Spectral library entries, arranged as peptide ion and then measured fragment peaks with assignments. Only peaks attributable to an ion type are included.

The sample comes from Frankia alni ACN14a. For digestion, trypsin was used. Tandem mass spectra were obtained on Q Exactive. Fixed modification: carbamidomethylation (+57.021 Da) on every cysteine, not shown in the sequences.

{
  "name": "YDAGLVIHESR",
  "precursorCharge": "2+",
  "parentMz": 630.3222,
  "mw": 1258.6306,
  "msms": [[136.076,100,"imm Y"],[641.336,93,"y5"],[740.405,76,"y6"],[528.252,62,"y4"],[279.097,62,"b2"],[175.119,47,"y1"],[910.512,41,"y8"],[981.546,36,"y9"],[262.151,32,"y2"],[251.103,27,"a2"],[491.278,25,"y9++"],[242.150,22,"AGL internal"],[357.176,21,"DAGL internal"],[110.072,20,"imm H"],[853.490,19,"y7"],[244.093,18,"DAG internal"],[520.246,17,"b5"],[407.156,17,"b4"],[1096.576,16,"y10"],[391.193,16,"y3"],[492.245,15,"a5"],[455.760,13,"y8++"],[548.789,13,"y10++"],[102.056,12,"imm E"],[370.706,10,"y6++"],[621.810,10,"prec-NH3++"],[171.113,9,"GL internal"],[350.137,9,"b3"],[143.118,8,"GL-CO internal"],[158.092,8,"y1-NH3"],[112.087,8,"imm R-NH3"],[427.250,7,"y7++"],[321.173,7,"y5++"]]
}
Probability: 0.99